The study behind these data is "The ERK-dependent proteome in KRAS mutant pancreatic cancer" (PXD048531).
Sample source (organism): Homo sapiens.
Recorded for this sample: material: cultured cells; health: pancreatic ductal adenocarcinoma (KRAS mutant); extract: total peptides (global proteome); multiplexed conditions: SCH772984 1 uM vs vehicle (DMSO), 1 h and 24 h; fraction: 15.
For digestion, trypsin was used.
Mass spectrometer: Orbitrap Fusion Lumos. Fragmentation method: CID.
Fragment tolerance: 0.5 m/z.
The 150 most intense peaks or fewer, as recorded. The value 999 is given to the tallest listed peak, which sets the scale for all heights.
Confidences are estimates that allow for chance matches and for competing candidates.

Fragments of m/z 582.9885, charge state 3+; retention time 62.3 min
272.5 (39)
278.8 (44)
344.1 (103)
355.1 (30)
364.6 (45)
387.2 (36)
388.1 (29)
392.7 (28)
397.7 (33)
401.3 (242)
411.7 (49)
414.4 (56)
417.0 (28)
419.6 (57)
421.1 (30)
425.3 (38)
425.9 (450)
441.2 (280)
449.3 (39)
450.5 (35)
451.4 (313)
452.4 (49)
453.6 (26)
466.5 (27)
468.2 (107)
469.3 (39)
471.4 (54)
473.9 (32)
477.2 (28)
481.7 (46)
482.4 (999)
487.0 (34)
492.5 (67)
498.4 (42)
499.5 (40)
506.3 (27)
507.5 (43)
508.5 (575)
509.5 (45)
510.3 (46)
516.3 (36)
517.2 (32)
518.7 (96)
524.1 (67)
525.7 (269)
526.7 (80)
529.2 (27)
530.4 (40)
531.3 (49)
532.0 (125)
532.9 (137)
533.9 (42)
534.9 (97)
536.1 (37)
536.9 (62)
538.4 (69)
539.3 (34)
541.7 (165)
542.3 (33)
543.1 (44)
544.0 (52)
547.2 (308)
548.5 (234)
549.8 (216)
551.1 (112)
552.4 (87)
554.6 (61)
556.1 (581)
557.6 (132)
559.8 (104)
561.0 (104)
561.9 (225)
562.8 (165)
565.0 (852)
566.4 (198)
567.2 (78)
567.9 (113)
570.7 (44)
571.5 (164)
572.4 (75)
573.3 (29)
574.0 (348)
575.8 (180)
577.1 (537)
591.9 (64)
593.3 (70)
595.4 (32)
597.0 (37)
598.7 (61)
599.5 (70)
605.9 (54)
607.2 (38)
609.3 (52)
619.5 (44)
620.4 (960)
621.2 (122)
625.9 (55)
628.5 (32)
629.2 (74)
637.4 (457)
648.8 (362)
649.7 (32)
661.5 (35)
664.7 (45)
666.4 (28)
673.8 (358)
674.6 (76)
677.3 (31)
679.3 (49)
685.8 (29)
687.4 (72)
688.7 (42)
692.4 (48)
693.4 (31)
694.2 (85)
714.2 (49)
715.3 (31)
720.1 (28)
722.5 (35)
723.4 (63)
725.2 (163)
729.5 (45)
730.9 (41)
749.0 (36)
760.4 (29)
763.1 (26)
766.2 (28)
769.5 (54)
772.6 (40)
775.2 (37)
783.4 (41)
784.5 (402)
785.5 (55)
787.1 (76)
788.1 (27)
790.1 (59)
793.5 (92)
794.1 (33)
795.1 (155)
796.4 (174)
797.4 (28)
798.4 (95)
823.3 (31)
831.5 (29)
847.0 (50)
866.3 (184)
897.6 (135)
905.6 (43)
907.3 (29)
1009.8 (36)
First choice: [TMTpro]-NHMYLFEGK[TMTpro]
Conf.: 99%
Mass error: +1.0 ppm
Explained intensity: 36%
Backbone bonds with an ion: 6 of 8
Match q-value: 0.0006
Source protein: Chromodomain-helicase-DNA-binding protein 1-like (CHD1L, Q86WJ1)
Residues: 570-578
Protein's organism: Homo sapiens
Neutral mass: 1745.944 Da
Stretches of unproven order: N1-M3
Peak assignments:
m/z 482.4: b5++
m/z 620.4: b7++
m/z 556.1: b6++
m/z 508.5: y2
m/z 577.1: parent-H2O+++
m/z 637.4: y3
m/z 425.9: b4++
m/z 784.5: y4
m/z 648.8: b8++
m/z 451.4: y1
m/z 897.6: y5
m/z 344.1: b3++
m/z 687.4: b3
m/z 785.5: y4 isotope
m/z 452.4: y1 isotope
m/z 509.5: y2 isotope